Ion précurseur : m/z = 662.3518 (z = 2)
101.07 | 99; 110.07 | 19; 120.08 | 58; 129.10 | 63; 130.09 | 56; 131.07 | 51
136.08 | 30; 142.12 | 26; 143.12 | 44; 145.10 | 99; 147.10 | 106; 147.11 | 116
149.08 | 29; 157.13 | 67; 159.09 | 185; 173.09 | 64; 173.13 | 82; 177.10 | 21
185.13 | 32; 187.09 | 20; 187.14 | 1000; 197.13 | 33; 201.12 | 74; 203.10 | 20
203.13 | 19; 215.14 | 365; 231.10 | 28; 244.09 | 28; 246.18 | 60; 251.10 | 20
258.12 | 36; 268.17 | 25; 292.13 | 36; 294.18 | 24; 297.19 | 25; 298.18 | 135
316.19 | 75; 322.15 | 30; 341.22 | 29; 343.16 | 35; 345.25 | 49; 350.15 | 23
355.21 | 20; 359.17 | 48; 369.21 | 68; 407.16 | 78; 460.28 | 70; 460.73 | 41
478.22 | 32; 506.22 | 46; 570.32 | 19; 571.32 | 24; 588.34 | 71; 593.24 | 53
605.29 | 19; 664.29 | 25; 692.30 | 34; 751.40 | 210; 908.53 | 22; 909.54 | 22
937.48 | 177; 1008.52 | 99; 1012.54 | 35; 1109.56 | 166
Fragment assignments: {"y1 +K": 147.11, "y2 +V": 246.18, "y3 +V": 345.25, "y4 +D": 460.28, "y5 +Q": 588.34, "y6 +Y": 751.40, "y7 +W": 937.48, "y8 +A": 1008.52, "y9 +T": 1109.56, "b2 +TL": 215.14, "b3 +T": 316.19, "y1-H2O": 129.10, "y1-NH3": 130.09, "y5-H2O": 570.32, "y7-NH3++": 460.73, "b2-H2O": 197.13, "b3-H2O": 298.18, "b4-H2O": 369.21, "a2": 187.14, "int(TA-CO)": 145.10, "int(TA)": 173.09, "int(QD)": 244.09, "int(AW)": 258.12, "int(YQ)": 292.13, "int(WY-CO)": 322.15, "int(QDV)": 343.16, "int(WY)": 350.15, "int(TAW)": 359.17, "int(YQD)": 407.16, "int(YQDV)": 506.22, "int(WYQD)": 593.24, "imm(Q)": 101.07, "imm(Y)": 136.08, "imm(W)": 159.09}
Top hit: TLTAWYQDVVK (99%)
Precursor error: +1.5 ppm | Intensity explained: 78% | Cleavages seen: 9 of 10 | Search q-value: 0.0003 | Observed mass: 1322.689 Da | Peptide ends: one end was not made by the enzyme

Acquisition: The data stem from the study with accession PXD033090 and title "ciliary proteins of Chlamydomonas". Source organism: Chlamydomonas reinhardtii. Cilia isolated by pH shock deciliation and sucrose gradient; RIPA lysis, acetone precipitation, reduction/alkylation, trypsin digestion in SDC; nano-LC C18 (EASY-nLC1200) on Q Exactive HF-X, DDA top 20 HCD; label-free quantification. Conditions of this sample: strain: 21gr (CC-1690, mt+); genotype: wild type; material: cilia. The protein sample was treated with trypsin for digestion. Fragmentation was done with HCD.